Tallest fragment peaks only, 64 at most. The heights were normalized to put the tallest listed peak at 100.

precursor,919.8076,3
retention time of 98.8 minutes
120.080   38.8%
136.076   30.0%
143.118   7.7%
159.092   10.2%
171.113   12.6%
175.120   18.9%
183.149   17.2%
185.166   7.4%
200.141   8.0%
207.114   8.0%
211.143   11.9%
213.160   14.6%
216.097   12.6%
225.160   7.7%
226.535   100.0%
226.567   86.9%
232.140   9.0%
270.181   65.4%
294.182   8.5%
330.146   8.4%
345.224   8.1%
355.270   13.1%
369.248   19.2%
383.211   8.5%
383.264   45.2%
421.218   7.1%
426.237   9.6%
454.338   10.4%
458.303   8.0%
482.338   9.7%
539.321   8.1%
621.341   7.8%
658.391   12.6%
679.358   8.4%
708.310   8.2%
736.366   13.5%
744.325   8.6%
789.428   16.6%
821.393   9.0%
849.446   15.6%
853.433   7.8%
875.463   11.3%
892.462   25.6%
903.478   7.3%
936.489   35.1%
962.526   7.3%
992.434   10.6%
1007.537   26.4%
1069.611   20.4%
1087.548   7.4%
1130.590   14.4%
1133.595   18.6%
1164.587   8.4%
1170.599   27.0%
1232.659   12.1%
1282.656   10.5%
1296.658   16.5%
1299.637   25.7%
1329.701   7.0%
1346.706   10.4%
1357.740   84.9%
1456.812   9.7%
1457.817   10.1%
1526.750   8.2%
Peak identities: 175.120 (y1 +R), 232.140 (y2 +G), 345.224 (y3 +L), 458.303 (y4 +I), 294.182 (y5++ +E), 658.391 (y6 +A), 789.428 (y7 +M), 936.489 (y8 +F), 1007.537 (y9 +A), 1170.599 (y10 +Y), 1299.637 (y11 +E), 1526.750 (y13 +NL), 821.393 (b7), 1130.590 (b10 +VPL), 426.237 (int(PLTN)), 539.321 (int(PLTNL)), 120.080 (imm(F)), 136.076 (imm(Y))
Proposed sequence: ARYPEFGVPLTNLEYAFMAEILGR (confidence 99%)
Mass error: +0.5 ppm
Intensity explained: 27%
Cleavages seen: 14 of 23
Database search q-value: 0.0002
Precursor neutral mass: 2756.401 Da
Order not shown by the fragments: A1-G7, V8-L10, N12-L13

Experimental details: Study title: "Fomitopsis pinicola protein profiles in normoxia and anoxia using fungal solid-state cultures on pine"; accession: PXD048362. The sample comes from Fomitopsis pinicola. Protease for the digest: trypsin. Data acquired on Orbitrap Exploris 480.